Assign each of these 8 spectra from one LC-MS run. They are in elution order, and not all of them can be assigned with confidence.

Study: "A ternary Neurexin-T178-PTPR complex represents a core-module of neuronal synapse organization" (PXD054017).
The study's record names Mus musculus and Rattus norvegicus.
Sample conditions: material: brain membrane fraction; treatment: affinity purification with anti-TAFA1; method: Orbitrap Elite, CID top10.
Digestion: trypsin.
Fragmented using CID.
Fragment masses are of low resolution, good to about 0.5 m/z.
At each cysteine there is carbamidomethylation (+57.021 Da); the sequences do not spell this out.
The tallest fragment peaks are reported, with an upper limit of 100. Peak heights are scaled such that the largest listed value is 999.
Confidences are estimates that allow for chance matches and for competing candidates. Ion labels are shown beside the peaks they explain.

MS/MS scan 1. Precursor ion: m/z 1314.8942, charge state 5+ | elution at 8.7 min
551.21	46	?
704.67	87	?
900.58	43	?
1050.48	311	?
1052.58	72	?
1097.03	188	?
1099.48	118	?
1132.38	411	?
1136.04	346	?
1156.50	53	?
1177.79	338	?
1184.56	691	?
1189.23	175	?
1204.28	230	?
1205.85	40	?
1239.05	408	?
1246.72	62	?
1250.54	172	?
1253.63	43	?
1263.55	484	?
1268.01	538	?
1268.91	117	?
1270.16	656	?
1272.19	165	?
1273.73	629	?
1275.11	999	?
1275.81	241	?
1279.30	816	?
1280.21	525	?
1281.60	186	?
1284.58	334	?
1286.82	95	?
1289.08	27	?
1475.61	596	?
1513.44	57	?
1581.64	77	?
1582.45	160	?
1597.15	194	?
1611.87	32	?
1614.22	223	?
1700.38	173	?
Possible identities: no reliable match

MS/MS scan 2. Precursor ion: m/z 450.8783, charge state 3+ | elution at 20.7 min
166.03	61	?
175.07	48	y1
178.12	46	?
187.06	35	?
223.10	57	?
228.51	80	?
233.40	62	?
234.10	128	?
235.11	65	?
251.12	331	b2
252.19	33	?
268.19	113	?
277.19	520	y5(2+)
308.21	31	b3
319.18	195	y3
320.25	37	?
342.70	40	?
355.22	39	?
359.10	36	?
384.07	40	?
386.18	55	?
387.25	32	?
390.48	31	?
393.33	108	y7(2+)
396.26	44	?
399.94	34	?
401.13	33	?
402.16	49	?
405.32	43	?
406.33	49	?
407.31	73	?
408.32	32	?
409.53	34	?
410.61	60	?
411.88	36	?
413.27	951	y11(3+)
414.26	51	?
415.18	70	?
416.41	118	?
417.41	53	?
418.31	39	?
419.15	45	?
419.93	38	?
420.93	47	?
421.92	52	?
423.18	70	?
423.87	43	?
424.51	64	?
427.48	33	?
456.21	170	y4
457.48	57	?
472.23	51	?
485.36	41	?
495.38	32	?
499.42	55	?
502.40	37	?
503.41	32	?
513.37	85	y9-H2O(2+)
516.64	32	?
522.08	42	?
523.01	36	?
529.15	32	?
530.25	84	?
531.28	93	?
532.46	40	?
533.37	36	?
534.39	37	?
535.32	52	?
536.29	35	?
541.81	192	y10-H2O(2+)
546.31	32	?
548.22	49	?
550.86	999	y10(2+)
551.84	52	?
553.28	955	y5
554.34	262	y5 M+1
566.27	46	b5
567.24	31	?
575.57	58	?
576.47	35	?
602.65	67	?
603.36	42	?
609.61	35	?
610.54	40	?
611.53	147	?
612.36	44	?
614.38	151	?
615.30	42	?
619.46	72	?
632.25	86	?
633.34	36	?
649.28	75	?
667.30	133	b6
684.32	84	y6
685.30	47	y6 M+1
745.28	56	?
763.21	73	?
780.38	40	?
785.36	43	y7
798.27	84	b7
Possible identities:
1) LHGEETMPHSGR (confidence 0.99)

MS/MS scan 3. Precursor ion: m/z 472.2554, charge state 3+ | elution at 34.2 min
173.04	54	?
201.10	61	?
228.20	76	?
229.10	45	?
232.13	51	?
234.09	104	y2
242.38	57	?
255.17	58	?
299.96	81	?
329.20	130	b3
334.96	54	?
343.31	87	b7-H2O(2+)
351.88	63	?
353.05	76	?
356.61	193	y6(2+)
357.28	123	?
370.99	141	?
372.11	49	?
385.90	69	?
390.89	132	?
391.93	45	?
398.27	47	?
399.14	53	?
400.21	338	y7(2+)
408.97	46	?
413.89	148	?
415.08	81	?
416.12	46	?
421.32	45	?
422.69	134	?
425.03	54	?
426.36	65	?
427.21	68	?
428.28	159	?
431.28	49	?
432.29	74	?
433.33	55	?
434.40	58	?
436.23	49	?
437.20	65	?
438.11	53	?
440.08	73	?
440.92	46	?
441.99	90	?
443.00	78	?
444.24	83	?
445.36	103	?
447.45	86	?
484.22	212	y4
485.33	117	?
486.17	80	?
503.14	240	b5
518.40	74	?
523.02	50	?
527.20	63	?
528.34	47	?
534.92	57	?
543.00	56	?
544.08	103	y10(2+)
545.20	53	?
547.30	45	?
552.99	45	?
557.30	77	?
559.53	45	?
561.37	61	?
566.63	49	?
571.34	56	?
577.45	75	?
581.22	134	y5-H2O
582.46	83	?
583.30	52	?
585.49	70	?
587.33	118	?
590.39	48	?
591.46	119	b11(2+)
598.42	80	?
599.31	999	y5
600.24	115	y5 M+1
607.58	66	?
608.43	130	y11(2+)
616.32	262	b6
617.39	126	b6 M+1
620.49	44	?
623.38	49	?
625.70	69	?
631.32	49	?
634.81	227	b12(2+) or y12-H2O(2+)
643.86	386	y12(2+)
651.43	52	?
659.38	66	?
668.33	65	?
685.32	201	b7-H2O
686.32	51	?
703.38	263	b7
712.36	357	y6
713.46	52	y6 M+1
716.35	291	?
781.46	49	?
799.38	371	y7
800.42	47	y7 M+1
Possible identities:
1) KAESSLSLDIHSK (confidence 0.99)

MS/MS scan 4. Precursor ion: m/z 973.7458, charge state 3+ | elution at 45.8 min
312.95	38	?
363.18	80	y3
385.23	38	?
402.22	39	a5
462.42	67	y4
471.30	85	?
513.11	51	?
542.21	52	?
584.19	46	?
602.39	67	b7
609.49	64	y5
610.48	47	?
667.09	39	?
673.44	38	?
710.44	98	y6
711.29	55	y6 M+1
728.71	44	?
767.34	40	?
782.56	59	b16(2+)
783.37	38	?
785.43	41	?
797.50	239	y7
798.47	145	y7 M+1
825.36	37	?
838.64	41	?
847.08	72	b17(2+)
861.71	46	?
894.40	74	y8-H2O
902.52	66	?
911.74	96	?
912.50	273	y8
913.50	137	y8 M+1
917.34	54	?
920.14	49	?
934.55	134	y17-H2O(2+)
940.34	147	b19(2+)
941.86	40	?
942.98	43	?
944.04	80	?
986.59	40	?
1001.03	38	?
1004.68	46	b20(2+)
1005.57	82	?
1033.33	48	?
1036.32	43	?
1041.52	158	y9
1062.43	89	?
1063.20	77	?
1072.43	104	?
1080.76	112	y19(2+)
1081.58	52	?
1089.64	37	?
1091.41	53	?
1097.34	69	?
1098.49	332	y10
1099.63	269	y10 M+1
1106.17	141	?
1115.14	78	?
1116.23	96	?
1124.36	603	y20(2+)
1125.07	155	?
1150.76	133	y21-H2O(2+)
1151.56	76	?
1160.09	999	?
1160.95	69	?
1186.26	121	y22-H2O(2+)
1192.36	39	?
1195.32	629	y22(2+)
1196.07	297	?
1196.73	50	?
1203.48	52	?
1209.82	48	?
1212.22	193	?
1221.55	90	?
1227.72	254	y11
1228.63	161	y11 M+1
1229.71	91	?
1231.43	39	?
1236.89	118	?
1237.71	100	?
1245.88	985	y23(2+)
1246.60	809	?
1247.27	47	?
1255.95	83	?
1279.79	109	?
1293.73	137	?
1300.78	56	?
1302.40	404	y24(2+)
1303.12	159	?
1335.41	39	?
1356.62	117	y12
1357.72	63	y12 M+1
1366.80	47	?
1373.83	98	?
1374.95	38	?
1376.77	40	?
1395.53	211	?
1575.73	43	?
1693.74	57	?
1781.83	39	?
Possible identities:
1) MGGAITAASCNHSSSMEEGEDSTFVTSR (confidence 0.99)

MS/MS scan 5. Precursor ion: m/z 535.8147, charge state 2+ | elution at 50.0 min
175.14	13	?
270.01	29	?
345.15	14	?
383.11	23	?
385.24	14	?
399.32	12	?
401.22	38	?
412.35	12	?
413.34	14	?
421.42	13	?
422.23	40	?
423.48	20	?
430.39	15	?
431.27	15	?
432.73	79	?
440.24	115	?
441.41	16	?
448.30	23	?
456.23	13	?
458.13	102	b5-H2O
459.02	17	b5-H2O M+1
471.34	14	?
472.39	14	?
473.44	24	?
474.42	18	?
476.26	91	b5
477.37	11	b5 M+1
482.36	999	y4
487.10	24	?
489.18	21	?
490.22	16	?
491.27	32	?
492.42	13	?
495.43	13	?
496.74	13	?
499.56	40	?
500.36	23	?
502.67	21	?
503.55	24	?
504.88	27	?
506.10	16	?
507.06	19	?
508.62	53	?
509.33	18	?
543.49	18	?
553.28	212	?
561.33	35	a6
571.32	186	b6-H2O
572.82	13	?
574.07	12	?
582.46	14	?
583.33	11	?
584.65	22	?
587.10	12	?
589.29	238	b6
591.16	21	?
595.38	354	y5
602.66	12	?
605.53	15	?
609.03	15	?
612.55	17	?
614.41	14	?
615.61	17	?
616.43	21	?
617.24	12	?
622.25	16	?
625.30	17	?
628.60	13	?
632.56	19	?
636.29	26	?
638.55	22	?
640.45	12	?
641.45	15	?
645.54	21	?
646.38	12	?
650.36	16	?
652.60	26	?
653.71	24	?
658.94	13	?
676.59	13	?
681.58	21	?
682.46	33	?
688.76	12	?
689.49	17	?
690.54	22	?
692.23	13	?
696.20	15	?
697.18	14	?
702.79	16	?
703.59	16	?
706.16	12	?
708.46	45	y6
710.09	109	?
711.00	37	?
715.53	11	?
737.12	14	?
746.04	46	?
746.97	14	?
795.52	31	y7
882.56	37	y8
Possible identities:
1) STSSLIPPIR (confidence 0.99)

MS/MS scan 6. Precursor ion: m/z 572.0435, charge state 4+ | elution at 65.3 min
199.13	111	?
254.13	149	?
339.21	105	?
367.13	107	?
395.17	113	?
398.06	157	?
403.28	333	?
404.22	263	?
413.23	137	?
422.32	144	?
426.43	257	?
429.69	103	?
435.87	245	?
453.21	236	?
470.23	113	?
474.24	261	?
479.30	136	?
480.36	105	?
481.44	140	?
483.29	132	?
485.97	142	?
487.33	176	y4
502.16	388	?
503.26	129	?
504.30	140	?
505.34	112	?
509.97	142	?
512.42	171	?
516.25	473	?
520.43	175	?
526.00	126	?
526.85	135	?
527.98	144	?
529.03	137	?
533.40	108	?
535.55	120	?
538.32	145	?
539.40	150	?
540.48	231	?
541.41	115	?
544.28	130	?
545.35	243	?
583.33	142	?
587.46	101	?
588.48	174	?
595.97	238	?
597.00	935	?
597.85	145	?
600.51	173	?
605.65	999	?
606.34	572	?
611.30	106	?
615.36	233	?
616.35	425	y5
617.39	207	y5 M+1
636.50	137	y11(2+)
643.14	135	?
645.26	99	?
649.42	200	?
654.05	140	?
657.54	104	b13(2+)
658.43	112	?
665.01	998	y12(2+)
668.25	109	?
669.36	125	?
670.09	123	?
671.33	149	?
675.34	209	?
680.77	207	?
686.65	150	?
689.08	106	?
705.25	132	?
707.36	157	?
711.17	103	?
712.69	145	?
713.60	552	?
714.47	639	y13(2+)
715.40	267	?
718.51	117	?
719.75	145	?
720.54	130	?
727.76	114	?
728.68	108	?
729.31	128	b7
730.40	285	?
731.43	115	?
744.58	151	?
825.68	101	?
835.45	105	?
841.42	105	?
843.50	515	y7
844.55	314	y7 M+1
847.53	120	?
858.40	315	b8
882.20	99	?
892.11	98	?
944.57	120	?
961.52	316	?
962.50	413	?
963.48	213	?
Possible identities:
1) EAALTNEEVGADLEQVEVLQK (confidence 0.99)

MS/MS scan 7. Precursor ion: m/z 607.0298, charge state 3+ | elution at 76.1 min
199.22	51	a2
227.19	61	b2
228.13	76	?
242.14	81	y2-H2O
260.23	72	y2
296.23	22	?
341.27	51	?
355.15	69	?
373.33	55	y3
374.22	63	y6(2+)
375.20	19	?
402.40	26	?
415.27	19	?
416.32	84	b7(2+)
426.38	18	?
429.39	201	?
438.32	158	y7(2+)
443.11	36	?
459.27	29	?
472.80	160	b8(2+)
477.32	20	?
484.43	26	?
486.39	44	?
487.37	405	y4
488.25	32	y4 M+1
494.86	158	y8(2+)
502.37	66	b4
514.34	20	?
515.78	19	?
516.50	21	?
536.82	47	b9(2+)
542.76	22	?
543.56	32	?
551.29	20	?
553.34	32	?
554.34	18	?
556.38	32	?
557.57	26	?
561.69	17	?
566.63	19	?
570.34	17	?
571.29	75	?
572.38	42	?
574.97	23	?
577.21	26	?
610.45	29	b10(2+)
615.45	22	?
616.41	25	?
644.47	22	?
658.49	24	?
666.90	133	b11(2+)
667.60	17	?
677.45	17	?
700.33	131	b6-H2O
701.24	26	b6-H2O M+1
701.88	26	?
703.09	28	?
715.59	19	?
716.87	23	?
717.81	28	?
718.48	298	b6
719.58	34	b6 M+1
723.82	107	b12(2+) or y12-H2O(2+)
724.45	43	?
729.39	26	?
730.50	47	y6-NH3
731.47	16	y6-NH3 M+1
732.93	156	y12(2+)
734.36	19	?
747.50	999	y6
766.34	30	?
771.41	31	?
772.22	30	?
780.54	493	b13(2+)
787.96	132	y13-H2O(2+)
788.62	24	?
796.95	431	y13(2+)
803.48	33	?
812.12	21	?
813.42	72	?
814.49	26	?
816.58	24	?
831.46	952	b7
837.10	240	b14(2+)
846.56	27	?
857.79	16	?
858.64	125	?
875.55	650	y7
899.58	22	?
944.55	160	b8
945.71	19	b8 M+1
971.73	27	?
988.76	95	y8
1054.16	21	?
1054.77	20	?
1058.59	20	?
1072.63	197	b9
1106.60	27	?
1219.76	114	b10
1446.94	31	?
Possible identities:
1) LIQFSEILQFLNILK (confidence 0.99)

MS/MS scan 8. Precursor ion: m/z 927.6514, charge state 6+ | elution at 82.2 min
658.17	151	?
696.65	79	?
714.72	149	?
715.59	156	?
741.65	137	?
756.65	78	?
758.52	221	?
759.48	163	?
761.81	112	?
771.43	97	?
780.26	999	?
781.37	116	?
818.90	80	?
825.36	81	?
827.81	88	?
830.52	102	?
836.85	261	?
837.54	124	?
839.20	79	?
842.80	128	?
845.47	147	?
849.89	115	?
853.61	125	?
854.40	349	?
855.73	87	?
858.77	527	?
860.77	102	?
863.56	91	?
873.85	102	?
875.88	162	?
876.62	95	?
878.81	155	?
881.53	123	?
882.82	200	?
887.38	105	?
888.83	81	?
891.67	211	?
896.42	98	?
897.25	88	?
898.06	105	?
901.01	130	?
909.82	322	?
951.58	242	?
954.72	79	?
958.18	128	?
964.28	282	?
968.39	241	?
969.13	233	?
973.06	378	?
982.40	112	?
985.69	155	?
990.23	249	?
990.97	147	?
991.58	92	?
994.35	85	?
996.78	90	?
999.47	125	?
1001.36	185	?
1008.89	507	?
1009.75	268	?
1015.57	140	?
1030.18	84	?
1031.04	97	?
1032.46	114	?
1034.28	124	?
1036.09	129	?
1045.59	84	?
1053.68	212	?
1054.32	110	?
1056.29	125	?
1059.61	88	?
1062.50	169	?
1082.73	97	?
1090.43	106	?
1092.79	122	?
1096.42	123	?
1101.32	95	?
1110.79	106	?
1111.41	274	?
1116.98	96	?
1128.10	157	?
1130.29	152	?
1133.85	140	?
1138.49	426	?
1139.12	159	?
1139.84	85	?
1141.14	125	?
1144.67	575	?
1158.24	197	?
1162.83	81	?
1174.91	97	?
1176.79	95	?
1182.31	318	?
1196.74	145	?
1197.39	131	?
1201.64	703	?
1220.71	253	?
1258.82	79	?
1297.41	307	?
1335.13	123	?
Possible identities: unidentified